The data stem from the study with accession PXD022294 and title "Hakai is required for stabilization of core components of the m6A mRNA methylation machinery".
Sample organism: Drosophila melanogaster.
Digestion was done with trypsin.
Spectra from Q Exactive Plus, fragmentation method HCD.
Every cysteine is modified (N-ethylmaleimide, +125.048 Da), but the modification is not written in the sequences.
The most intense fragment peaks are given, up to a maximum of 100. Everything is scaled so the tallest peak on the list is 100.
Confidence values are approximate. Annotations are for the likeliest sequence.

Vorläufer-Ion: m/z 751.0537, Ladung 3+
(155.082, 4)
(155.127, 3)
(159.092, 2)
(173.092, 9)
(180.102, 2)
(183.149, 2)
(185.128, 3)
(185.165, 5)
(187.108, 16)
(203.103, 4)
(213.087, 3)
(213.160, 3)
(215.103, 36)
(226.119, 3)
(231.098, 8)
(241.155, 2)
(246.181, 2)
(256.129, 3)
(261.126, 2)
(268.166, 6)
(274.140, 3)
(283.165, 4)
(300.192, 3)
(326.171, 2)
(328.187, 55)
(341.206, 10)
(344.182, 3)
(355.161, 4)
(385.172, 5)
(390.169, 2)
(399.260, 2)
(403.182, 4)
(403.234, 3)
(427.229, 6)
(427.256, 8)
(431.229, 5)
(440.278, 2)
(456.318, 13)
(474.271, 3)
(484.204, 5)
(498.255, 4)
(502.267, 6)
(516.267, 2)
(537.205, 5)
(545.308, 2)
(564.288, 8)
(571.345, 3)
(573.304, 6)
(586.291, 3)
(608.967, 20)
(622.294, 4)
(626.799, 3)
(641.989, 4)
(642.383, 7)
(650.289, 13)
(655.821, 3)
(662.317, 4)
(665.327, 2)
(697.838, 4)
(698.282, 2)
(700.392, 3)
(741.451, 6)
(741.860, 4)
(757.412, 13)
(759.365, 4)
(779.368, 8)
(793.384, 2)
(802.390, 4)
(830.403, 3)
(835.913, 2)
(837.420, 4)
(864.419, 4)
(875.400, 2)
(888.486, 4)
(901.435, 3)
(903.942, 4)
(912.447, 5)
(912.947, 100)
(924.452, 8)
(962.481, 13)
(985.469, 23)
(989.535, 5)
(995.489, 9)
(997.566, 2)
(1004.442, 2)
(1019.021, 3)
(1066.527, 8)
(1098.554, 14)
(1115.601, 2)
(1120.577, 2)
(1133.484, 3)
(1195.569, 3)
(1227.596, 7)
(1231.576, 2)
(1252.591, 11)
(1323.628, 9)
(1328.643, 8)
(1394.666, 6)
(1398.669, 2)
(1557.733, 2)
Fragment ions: 185.13 is y1, 427.23 is y4, 564.29 is y5, 837.42 is y8, 924.45 is y9, 995.49 is y10, 1066.53 is y11, 1195.57 is y12, 1252.59 is y13, 626.80 is y13(2+), 1323.63 is y14, 662.32 is y14(2+), 1394.67 is y15, 697.84 is y15(2+), 1557.73 is y16, 779.37 is y16(2+), 835.91 is y17(2+), 864.42 is y18(2+), 962.48 is y20(2+), 641.99 is y20(3+), 1019.02 is y21(2+), 215.10 is b2, 328.19 is b3, 427.26 is b4, 187.11 is a2, 300.19 is a3, 399.26 is a4, 155.08 is internal-PG, 185.17 is internal-VI-CO, 213.16 is internal-VI, 256.13 is internal-SSV-H2O, 268.17 is internal-PGL, 274.14 is internal-SSV, 431.23 is internal-PGLY, 502.27 is internal-PGLYA, 573.30 is internal-PGLYAA
Shortlist:
* DVIVPGLYAAGEAASSSVHGANR(+10) (prob. 99%)
PTMs: a heavy SILAC label on R23; Chemical formula: C90[13C]6H153N25[15N]4O33; Calculated mass: 2250.1268 Da; Precursor error: +5.5 ppm; Cleavages seen: 17 of 22; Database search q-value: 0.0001; From protein: Succinate dehydrogenase [ubiquinone] flavoprotein subunit, mitochondrial (SdhA, Q94523); Species: Drosophila melanogaster